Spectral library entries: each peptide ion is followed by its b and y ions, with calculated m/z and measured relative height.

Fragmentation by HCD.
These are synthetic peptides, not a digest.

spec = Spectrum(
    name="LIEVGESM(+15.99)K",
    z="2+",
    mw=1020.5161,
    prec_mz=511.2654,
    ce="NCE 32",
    mz_array=[147.113, 227.175, 294.148, 356.218, 381.180, 454.723, 567.244, 666.313, 795.355, 908.439],
    intensity_array=[23, 54, 11, 24, 20, 5, 43, 41, 100, 14],
    annotation=["y1+", "b2+", "y2+", "b3+", "y3+", "y8++", "y5+", "y6+", "y7+", "y8+"]
)

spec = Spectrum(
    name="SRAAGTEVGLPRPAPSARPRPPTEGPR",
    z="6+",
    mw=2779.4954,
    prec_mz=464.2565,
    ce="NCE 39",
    mz_array=[158.092, 165.100, 175.119, 222.122, 244.140, 272.172, 315.178, 328.672, 329.193, 377.198, 386.215, 411.899, 443.236, 455.249, 455.253, 458.236, 473.260, 496.939, 503.775, 529.290, 544.284, 559.283, 581.324, 598.331, 613.675, 656.336, 670.377, 673.326, 709.387, 753.389, 793.432],
    intensity_array=[19, 6, 92, 4, 40, 8, 50, 6, 69, 21, 49, 7, 99, 5, 5, 27, 18, 6, 80, 100, 30, 19, 7, 6, 14, 29, 28, 42, 14, 27, 24],
    annotation=["b3++", "y3++", "y1+", "b5++", "b2+", "y2+", "b3+", "y6++", "y3+", "y7++", "b4+", "y11+++", "b5+", "y8++", "b14+++", "y4+", "y13+++", "y14+++", "y9++", "y15+++", "b6+", "y5+", "y16+++", "b12++", "y17+++", "y6+", "y19+++", "b7+", "y13++", "y7+", "y15++"]
)

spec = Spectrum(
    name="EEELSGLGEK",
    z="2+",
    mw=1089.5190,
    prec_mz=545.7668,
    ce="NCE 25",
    mz_array=[147.113, 259.092, 333.177, 388.135, 416.724, 446.261, 503.282, 590.314, 703.398, 832.441],
    intensity_array=[15, 14, 24, 5, 4, 4, 41, 100, 36, 31],
    annotation=["y1+", "b2+", "y3+", "b3+", "y8++", "y4+", "y5+", "y6+", "y7+", "y8+"]
)

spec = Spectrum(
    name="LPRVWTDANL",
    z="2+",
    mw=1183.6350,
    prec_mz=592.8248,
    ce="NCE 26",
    mz_array=[132.102, 159.095, 211.144, 246.145, 317.182, 367.245, 377.224, 432.209, 434.737, 466.314, 470.256, 527.277, 533.257, 536.283, 652.393, 719.336, 753.441, 868.468, 939.505, 974.505, 1053.548, 1071.558],
    intensity_array=[17, 6, 2, 41, 6, 6, 2, 3, 29, 8, 21, 46, 4, 6, 28, 2, 23, 61, 100, 3, 50, 9],
    annotation=["y1+", "Imm-W", "b2+", "y2+", "y3+", "b3+", "b6++", "y4+", "b7++", "b4+", "b8++", "b9++", "y5+", "y9++", "b5+", "y6+", "b6+", "b7+", "b8+", "y8+", "b9+", "y9+"]
)

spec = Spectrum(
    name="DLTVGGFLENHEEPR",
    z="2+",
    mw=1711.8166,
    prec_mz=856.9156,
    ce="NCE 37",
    mz_array=[175.119, 229.118, 272.172, 330.166, 401.214, 455.704, 512.246, 530.257, 543.277, 585.781, 614.291, 642.802, 667.316, 692.336, 742.860, 781.359, 799.402, 910.401, 1023.485, 1170.554, 1227.575, 1284.597, 1383.665, 1484.713],
    intensity_array=[23, 67, 100, 41, 16, 3, 9, 15, 2, 3, 4, 12, 23, 3, 3, 32, 2, 33, 26, 10, 18, 63, 11, 3],
    annotation=["y1+", "b2+", "y2+", "b3+", "y3+", "y7++", "y8++", "y4+", "b6+", "y9++", "y10++", "y11++", "y5+", "y12++", "y13++", "y6+", "y14++", "y7+", "y8+", "y9+", "y10+", "y11+", "y12+", "y13+"]
)

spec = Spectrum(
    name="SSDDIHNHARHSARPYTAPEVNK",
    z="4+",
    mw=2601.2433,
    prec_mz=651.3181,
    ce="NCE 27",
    mz_array=[147.113, 175.071, 261.156, 405.125, 650.001, 655.268, 695.688, 733.382, 748.349, 781.372, 810.067, 819.387],
    intensity_array=[15, 19, 17, 27, 38, 12, 100, 17, 43, 39, 63, 35],
    annotation=["y1+", "b2+", "y2+", "b4+", "y17+++", "b6+", "y18+++", "y19+++", "b20+++", "b21+++", "y21+++", "b22+++"]
)

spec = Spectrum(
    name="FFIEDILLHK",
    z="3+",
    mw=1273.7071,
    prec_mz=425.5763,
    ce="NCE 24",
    mz_array=[147.113, 255.674, 284.172, 295.144, 312.216, 397.256, 408.228, 434.250, 490.792, 510.340, 564.327, 623.424, 652.298, 738.451, 765.382, 867.493],
    intensity_array=[3, 6, 5, 21, 11, 17, 5, 8, 100, 16, 52, 4, 9, 14, 2, 20],
    annotation=["y1+", "y4++", "y2+", "b2+", "y5++", "y3+", "b3+", "y7++", "y8++", "y4+", "y9++", "y5+", "b5+", "y6+", "b6+", "y7+"]
)